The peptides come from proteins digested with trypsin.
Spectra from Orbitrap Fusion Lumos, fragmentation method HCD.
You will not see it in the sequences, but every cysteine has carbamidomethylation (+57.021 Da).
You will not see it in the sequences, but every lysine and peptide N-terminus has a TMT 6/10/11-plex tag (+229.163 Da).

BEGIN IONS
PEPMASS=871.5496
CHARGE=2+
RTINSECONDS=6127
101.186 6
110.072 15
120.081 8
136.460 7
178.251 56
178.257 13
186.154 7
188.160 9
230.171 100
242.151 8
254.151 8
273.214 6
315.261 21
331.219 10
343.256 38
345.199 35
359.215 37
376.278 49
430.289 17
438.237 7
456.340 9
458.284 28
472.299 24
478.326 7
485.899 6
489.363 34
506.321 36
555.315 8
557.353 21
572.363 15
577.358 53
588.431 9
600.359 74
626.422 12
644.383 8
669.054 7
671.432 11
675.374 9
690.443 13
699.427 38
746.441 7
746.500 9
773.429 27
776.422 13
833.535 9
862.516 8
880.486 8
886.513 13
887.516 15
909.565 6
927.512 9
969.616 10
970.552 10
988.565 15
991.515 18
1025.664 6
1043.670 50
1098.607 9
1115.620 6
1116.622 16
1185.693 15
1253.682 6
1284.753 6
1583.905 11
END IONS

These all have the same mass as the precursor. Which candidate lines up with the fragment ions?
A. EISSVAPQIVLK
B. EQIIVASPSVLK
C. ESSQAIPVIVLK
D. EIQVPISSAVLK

Which one? D, EIQVPISSAVLK. Compare the matched b and y ions: 5 for A, 5 for B, 4 for C and 11 for D.

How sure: almost certain
Fragment ions: 376.278 y1 +K | 489.363 y2 +L | 588.431 y3 +V | 746.500 y5 +SA | 833.535 y6 +S | 1043.670 y8 +PI | 359.215 b1 +E | 472.299 b2 +I | 600.359 b3 +Q | 699.427 b4 +V | 909.565 b6 +PI | 1025.664 y8-H2O | 331.219 a1 | 572.363 a3 | 671.432 a4 | 555.315 internal PISSAV | 230.171 whole tag